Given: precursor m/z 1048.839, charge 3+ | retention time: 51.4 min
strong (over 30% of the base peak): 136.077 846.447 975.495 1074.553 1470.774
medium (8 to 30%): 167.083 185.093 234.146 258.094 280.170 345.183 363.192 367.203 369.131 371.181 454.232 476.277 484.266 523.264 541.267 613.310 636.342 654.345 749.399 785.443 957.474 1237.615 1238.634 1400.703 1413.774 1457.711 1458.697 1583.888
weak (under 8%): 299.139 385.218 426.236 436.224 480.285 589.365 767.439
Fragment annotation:
* 136.077 = immonium Y
* 167.083 = int(SP-H2O)
* 185.093 = int(SP)
* 234.146 = y2
* 258.094 = int(PC(cam))
* 345.183 = y3-H2O
* 363.192 = y3
* 371.181 = int(PC(cam)I)
* 454.232 = b5-H2O
* 476.277 = y4
* 484.266 = int(PC(cam)II)
* 541.267 = b6-H2O
* 589.365 = y5
* 613.310 = int(PC(cam)IIE)
* 654.345 = b7-H2O
* 749.399 = y6
* 767.439 = b8-H2O
* 785.443 = b8
* 846.447 = y7
* 957.474 = y8-H2O
* 975.495 = y8
* 1074.553 = y9
* 1237.615 = y10
* 1400.703 = y11
* 1457.711 = y12
What it could be:
1) SSPSLSILAGGQC(cam)NESVGYYVEPC(cam)IIESK (90%)
Modified residues: carbamidomethylation on C13 and carbamidomethylation on C24 | Share of listed intensity explained: 71% | Bond coverage: 12 of 28 | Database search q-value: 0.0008 | Species: Mus musculus

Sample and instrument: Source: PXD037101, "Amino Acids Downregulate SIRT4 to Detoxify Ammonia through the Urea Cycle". Derived from Mus musculus. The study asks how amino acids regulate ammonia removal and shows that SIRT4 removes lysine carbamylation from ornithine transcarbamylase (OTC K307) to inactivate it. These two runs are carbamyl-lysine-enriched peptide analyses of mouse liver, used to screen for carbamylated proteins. Conditions of this sample: material: liver; extract: carbamyl-lysine peptide immunoenrichment. Proteins were proteolysed with trypsin. These are HCD spectra acquired on Orbitrap Fusion Lumos.